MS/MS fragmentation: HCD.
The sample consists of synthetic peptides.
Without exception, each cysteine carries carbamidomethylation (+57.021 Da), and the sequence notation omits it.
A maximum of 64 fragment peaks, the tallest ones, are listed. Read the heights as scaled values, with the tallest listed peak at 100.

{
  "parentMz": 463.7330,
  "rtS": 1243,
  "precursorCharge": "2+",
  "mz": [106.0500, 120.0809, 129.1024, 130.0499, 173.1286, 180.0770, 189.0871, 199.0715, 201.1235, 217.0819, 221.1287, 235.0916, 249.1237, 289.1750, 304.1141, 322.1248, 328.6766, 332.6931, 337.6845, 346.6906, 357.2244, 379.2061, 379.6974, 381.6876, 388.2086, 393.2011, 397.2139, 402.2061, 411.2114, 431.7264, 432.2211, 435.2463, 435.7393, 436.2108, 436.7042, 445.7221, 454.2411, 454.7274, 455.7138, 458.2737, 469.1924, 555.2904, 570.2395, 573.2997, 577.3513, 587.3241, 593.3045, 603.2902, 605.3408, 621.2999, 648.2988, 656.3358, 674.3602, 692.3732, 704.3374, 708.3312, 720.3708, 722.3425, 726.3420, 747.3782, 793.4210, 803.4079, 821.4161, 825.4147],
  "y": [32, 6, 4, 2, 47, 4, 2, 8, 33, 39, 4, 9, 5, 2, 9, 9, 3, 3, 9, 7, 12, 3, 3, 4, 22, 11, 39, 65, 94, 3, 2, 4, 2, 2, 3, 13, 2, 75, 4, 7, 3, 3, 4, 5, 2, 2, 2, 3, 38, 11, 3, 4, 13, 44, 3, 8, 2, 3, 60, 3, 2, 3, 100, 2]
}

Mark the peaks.
821.4161 (b7), 411.2114 (b7++), 454.7274 (precursor-H2O++), 402.2061 (b7-H2O++), 726.3420 (y6), 173.1286 (a2), 692.3732 (b6), 217.0819 (y2-H2O), 605.3408 (b5), 201.1235 (b2), 106.0500 (y1), 674.3602 (b6-H2O), 357.2244 (b3), 235.0916 (y2), 304.1141 (y3-H2O), 337.6845 (b6-H2O++), 322.1248 (y3), 708.3312 (y6-H2O), 346.6906 (b6++), 458.2737 (b4), 120.0809 (Imm-F), 249.1237 (internal-TF), 570.2395 (y5), 221.1287 (b4-NH3++), 469.1924 (y4), 803.4079 (b7-H2O), 825.4147 (y7), 793.4210 (a7)

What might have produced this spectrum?
TVRTFSES 0.99

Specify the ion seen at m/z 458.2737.
The peak at m/z 458.2737 is b4: the first 4 residues (TVRT), charge 1+.

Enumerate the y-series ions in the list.
y1, y2, y3, y4, y5, y6 and y7.